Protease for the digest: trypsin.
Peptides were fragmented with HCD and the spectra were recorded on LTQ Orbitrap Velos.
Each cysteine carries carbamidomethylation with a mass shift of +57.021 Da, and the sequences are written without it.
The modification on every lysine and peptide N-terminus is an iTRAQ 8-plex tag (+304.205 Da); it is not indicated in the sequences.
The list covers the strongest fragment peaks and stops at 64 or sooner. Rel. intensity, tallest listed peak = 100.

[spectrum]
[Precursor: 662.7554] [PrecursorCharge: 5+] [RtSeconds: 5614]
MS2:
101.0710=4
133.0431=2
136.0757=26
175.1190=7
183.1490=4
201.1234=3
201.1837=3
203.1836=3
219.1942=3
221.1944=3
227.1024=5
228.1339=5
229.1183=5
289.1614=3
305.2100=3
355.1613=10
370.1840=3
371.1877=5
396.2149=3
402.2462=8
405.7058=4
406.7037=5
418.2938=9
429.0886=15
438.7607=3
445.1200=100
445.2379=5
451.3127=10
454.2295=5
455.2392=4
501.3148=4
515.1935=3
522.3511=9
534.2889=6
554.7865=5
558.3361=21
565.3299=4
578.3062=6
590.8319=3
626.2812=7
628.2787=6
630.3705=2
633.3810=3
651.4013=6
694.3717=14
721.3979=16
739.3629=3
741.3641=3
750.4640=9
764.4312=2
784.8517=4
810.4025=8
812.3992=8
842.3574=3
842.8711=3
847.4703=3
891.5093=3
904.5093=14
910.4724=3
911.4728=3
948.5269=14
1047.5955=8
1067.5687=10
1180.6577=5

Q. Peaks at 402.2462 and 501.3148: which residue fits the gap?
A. Spacing 99.0686 -> valine (V), residue mass 99.0684.

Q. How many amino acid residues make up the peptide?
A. Length: 26 residues.

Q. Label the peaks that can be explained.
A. y1 175.1190; y2 289.1614; y3 402.2462; y4 501.3148; y5 558.3361; y6 721.3979; y8 891.5093; y9 948.5269; y10 1047.5955; b1 418.2938; b2 565.3299; b3 694.3717; b5 904.5093; b6 1067.5687; b7 1180.6577; b3-CH4SO 630.3705; int GGI 228.1339; int PEQ 355.1613; int EIQ 371.1877; int PEQV 454.2295; int QCPE 515.1935; imm. Q 101.0710; imm. C(cam) 133.0431; imm. Y 136.0757; cleaved tag 305.2100

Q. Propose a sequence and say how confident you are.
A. LM[Oxidation]EPIYLVEIQCPEQVVGGIYGVLNR (99%)

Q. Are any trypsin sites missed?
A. No site was missed.

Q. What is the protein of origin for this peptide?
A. Elongation factor 2 (Eef2, P05197, Rattus norvegicus), residues 740 to 765 (not unique: other genes encoding it, 1).

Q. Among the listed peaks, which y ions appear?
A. y1, y2, y3, y4, y5, y6, y8, y9 and y10.